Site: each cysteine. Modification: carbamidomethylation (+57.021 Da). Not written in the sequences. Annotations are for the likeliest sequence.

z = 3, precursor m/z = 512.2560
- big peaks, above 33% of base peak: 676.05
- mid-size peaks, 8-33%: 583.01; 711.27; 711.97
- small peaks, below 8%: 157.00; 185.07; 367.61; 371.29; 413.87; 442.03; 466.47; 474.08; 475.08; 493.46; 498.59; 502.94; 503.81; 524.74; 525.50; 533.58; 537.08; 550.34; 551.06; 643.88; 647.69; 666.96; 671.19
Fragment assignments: 533.58: y9++, 583.01: y10++ +V, 647.69: y11++ +E, 676.05: y12++ +G, 711.27: y13++ +A, 185.07: b2+ +IA, 666.96: y12-H2O++
Peptide call: IAGEVQM[Oxidation]GKETAER
Estimated probability: 0.90
Could also be: nothing close
Modified residues: oxidation on M7 | Elemental formula: C62H107N19O24S | Measured neutral mass: 1533.746 Da | Order not shown by the fragments: Q6-R14

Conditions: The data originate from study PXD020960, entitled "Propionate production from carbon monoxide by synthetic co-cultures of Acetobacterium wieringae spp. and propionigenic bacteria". The study's record names Acetobacterium wieringae and Anaerotignum neopropionicum DSM 3847. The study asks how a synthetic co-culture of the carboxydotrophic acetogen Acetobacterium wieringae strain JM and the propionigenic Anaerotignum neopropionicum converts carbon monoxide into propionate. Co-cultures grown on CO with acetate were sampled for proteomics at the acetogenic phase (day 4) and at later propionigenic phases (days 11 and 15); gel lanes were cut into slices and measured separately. Sample details: strain: Acetobacterium wieringae strain JM + Anaerotignum neopropionicum DSM 3847; material: cell pellet; treatment: carbon monoxide with 20 mM acetate; medium: basal medium with 1 mM formate, 0.1 g/L yeast extract, 20 mM acetate, CO/N2/CO2 (50:30:20) headspace; time: day 15; extract: SDS lysate, in-gel trypsin digest; fraction: gel slice 2. Cleaved with trypsin. Run on LTQ Orbitrap, fragmented with CID. MS2 resolution: low (0.5 m/z tolerance).